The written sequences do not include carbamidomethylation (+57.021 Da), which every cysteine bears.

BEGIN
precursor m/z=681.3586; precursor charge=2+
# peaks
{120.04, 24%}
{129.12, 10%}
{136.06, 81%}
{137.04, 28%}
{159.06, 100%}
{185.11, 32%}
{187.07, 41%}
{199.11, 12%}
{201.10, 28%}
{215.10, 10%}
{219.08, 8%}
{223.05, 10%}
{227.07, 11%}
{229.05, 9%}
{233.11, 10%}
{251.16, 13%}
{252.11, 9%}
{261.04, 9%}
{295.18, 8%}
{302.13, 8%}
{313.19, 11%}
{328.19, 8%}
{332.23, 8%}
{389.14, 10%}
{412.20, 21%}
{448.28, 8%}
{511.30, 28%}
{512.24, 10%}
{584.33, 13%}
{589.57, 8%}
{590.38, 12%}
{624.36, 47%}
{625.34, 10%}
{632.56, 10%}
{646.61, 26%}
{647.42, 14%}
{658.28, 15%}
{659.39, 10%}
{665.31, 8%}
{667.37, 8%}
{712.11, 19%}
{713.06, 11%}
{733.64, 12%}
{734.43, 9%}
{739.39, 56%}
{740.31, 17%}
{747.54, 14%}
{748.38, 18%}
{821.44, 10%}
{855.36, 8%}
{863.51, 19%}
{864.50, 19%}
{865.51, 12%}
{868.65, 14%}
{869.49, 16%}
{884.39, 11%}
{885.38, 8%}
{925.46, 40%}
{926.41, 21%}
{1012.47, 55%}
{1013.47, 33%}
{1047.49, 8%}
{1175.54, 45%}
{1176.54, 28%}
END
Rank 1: SVYSWDIVVQR(+10.01), very strong
Modifications: a heavy SILAC label on R11
Calculated mass: 1360.7015 Da
Error: +0.9 ppm
Intensity explained: 47%
From protein: Eukaryotic translation initiation factor 3 subunit D (EIF3D, O15371)
Species: Homo sapiens
Precursor neutral mass: 1360.703 Da
Peak identities:
| m/z | ion |
|---|---|
| 136.06 | imm(Y) |
| 739.39 | y6 |
| 1012.47 | y8 |
| 624.36 | y5 |
| 1175.54 | y9 |
| 187.07 | b2 |
| 925.46 | y7 |
| 1013.47 | y8 M+1 |
| 185.11 | y1 |
| 1176.54 | y9 M+1 |
| 511.30 | y4 |
| 412.20 | y3 |
| 926.41 | y7 M+1 |
| 740.31 | y6 M+1 |
| 313.19 | y2 |
| 625.34 | y5 M+1 |
| 512.24 | y4 M+1 |
| 332.23 | b3-H2O |
| 295.18 | y2-H2O |

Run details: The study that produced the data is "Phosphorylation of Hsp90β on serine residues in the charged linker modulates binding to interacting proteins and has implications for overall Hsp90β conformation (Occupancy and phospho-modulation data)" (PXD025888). Origin (species): Homo sapiens. The instrument in this experiment was Orbitrap Fusion. The fragment scans are low resolution (about ±0.5 m/z).